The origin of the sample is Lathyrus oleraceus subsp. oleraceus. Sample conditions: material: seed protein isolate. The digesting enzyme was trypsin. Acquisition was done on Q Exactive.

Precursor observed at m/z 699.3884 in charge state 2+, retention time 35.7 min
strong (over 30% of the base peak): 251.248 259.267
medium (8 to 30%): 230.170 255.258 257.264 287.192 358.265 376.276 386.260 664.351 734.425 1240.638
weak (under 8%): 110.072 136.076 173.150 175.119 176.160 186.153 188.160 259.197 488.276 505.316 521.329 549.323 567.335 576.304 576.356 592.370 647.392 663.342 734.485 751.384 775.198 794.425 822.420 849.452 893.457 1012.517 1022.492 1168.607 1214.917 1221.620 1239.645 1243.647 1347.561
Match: [+229.1629]-GVYDSAAEK[+229.1629]
Probability: 99%
Mods: a TMT 6/10/11-plex tag on the N-terminus and a TMT 6/10/11-plex tag on K9
Cleavages seen: 8 of 8
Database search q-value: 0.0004
From protein: Late embryogenesis abundant protein ECP63-like domain-containing protein (KIW84_062107, A0A9D5A5D8)
Taxon: Pisum sativum
Neutral mass: 1396.762 Da
Explained peaks:
136.076 → Imm-Y
230.170 → whole tag
259.197 → a1
287.192 → b1
358.265 → a2
376.276 → y1
386.260 → b2
505.316 → y2
521.329 → a3
549.323 → b3
576.356 → y3
647.392 → y4
664.351 → b4
734.425 → y5
751.384 → b5
794.425 → a6
822.420 → b6
849.452 → y6
893.457 → b7
1012.517 → y7
1022.492 → b8